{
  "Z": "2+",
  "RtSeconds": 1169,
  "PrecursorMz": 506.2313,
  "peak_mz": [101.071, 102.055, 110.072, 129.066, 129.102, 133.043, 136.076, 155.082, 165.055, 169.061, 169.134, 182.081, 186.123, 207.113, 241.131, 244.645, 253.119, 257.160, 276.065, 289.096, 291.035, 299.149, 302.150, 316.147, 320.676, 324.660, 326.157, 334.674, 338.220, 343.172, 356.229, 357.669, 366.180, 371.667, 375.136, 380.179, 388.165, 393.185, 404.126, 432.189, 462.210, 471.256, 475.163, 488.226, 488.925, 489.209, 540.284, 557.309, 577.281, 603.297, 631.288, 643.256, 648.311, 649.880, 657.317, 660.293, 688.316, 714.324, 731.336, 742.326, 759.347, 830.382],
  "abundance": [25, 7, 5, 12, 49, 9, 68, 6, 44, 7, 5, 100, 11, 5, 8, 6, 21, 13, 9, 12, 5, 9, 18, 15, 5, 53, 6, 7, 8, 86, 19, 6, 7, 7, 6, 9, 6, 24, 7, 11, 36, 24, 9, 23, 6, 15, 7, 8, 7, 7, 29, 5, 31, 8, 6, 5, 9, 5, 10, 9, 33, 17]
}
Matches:
1. AGKVDC(cam)QAY (confidence 0.99)
Theoretical neutral mass: 1010.4491 Da | Cleavages seen: 7 of 8 | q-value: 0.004
Fragment matches:
m/z 182.081: y_1
m/z 136.076: immonium Y
m/z 759.347: b_7
m/z 631.288: b_6
m/z 101.071: a_2
m/z 471.256: b_5
m/z 253.119: y_2
m/z 356.229: b_4
m/z 830.382: b_8
m/z 316.147: b_6++
m/z 257.160: b_3
m/z 129.066: b_2
m/z 380.179: b_7++
m/z 742.326: b_7-NH3
m/z 475.163: DC(cam)QA internal
m/z 133.043: immonium C(cam)
m/z 338.220: b_4-H2O
m/z 371.667: b_7-NH3++
m/z 404.126: DC(cam)Q internal
m/z 375.136: VDC(cam) internal

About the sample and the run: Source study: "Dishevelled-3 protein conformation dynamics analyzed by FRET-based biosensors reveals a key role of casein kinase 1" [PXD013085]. The specimen is from Homo sapiens. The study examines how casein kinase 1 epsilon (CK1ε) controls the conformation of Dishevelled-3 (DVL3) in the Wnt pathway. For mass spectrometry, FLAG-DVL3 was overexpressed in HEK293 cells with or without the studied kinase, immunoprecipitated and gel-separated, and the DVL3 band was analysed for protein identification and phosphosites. Sample details: strain: HEK293; material: immunoprecipitated FLAG-DVL3 gel band from cells; genotype: FLAG-DVL3 overexpression; extract: in-gel trypsin/chymotrypsin digest, unenriched; method: nanoLC-MS/MS DDA HCD, 65 min gradient. Proteins were cut into peptides with trypsin. Fragmentation type: HCD.